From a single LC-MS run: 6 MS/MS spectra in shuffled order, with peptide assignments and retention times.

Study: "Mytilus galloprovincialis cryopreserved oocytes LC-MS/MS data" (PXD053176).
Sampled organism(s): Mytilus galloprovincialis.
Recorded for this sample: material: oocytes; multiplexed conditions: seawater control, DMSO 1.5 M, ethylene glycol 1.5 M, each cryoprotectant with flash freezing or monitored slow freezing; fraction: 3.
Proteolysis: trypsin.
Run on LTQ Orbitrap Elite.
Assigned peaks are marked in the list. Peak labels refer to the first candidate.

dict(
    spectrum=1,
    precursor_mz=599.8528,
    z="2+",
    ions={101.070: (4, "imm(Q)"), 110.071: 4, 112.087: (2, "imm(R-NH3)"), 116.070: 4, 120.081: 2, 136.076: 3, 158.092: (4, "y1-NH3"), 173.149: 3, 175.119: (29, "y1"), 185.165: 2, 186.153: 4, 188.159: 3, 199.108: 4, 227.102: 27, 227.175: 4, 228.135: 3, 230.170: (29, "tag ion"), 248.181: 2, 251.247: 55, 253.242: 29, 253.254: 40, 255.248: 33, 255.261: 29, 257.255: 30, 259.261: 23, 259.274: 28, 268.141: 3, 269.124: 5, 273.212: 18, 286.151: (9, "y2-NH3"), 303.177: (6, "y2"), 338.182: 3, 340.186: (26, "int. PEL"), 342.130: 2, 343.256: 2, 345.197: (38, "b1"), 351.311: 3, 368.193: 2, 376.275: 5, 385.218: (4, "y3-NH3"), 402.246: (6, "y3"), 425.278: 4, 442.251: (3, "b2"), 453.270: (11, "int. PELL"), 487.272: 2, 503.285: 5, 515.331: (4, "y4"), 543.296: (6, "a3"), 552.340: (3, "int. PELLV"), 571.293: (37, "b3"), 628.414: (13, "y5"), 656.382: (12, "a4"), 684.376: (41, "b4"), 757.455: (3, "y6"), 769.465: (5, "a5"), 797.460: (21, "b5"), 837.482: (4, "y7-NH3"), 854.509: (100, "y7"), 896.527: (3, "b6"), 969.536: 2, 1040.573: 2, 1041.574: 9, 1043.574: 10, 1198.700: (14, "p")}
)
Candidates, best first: {"[TMT6plex]-DPELLVQR": 0.99}
Eluted at 97.3 min

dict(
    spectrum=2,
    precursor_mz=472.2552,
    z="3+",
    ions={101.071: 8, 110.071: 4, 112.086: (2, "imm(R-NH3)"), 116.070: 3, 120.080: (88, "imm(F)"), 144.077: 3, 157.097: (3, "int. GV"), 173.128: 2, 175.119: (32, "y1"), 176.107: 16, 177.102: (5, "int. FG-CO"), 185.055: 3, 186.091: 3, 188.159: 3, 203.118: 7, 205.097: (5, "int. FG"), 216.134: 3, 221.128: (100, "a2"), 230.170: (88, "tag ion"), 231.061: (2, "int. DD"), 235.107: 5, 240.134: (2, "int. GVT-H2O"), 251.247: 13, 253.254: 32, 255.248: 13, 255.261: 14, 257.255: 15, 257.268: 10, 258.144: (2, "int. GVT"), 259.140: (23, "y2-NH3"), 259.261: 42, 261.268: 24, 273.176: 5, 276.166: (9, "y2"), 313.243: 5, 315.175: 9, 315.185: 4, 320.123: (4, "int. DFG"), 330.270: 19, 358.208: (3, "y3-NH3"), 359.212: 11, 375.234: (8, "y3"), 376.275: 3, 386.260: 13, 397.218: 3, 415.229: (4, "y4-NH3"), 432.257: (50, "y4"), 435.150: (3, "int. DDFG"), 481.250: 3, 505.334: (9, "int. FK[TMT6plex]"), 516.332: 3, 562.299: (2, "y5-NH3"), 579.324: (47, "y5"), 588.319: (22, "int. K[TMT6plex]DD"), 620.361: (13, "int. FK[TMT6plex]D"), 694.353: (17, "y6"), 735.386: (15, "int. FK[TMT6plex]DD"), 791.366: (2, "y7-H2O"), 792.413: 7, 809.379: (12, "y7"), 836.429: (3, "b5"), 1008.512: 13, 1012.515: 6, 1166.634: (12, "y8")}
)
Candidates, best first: {"TFK[TMT6plex]DDFGVTR": 0.99}
Eluted at 86.2 min

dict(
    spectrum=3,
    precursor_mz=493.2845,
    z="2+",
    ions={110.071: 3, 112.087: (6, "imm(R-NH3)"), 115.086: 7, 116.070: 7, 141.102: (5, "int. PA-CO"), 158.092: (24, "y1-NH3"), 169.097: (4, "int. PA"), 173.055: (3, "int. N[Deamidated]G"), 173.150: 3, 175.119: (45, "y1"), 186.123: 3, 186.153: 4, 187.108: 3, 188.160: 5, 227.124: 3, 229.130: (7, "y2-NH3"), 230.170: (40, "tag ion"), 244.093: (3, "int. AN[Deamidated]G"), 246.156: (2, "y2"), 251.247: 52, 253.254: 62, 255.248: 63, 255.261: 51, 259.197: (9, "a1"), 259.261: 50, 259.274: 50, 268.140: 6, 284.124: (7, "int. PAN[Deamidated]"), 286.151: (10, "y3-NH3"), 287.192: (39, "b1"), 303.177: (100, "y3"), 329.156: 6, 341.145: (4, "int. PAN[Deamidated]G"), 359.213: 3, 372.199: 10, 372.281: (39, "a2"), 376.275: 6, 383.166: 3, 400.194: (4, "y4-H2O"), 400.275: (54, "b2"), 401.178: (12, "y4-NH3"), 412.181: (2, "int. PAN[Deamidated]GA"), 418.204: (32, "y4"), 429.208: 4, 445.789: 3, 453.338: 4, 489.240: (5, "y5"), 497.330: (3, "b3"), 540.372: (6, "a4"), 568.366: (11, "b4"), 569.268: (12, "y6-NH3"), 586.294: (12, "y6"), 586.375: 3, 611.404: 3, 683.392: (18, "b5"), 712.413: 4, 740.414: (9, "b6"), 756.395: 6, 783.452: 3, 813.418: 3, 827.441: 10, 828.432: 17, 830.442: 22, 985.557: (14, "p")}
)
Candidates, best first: {"[TMT6plex]-GLPAN[Deamidated]GAR": 0.99}
Eluted at 56.7 min

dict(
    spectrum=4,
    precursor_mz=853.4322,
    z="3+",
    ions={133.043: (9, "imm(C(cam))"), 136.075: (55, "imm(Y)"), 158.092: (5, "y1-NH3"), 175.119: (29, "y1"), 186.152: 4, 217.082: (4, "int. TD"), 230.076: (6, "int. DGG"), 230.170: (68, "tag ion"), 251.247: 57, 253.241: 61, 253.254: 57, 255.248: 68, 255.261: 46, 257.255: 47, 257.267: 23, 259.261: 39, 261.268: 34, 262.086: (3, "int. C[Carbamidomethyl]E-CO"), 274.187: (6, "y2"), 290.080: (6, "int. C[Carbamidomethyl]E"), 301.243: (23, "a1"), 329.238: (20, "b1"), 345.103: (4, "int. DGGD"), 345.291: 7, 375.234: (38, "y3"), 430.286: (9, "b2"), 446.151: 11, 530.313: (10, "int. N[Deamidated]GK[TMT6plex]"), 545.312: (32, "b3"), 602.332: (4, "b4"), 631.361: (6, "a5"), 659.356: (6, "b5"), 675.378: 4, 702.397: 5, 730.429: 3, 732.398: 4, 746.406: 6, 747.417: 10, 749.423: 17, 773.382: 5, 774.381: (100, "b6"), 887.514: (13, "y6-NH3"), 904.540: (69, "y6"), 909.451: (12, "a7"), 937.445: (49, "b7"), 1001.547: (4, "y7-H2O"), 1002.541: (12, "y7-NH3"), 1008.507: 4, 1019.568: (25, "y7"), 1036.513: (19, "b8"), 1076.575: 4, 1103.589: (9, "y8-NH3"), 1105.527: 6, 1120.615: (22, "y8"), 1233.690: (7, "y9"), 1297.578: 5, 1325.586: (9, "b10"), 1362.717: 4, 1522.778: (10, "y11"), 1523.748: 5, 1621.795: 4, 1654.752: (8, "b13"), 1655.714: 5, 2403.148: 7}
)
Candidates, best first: {"[TMT6plex]-VTDGGDYVC[Carbamidomethyl]EITN[Deamidated]GK[TMT6plex]DTVR": 0.99}
Eluted at 109.9 min

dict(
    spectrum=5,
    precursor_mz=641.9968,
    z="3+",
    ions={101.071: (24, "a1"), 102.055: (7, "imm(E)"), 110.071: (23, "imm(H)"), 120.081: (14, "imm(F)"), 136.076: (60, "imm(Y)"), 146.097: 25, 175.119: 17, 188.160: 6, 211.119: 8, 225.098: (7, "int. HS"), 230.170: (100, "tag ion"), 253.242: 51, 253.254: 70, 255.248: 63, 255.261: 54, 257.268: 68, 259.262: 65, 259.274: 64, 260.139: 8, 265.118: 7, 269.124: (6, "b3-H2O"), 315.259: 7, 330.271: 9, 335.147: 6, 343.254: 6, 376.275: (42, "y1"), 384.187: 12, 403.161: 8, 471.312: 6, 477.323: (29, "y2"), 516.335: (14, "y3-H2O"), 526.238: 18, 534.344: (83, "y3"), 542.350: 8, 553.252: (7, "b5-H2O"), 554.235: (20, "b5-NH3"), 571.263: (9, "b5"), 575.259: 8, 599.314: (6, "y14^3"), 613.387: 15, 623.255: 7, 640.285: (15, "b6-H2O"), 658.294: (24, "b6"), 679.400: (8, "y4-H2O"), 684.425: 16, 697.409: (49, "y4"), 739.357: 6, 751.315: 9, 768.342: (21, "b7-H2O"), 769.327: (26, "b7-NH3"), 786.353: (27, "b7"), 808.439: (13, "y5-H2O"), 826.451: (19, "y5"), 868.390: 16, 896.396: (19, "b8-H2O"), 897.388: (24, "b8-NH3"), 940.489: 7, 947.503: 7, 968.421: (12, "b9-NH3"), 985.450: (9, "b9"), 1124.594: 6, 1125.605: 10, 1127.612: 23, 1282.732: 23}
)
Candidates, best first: {"QGTFHSQQALEYGTK[TMT6plex]": 0.99}
Eluted at 71.0 min

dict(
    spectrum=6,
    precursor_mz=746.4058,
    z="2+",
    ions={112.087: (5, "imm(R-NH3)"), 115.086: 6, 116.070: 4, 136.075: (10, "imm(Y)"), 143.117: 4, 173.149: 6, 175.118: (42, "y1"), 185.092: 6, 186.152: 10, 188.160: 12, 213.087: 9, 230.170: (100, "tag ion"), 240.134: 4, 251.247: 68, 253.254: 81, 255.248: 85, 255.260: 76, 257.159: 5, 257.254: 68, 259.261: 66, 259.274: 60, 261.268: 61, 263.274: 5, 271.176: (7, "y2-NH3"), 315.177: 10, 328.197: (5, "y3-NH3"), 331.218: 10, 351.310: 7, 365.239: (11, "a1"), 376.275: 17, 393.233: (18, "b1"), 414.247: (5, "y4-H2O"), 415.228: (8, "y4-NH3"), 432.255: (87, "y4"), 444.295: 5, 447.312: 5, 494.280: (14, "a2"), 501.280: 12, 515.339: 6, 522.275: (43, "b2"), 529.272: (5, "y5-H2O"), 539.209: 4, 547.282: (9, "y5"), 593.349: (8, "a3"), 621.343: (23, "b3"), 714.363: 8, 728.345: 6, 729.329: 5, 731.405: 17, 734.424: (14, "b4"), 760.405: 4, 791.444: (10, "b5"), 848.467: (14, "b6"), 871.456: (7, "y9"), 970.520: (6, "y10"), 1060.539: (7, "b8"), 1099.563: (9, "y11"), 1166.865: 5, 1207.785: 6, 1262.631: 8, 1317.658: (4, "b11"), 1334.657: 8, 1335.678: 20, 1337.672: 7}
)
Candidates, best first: {"[TMT6plex]-YEVLGGPN[Deamidated]SGLR": 0.99}
Eluted at 111.9 min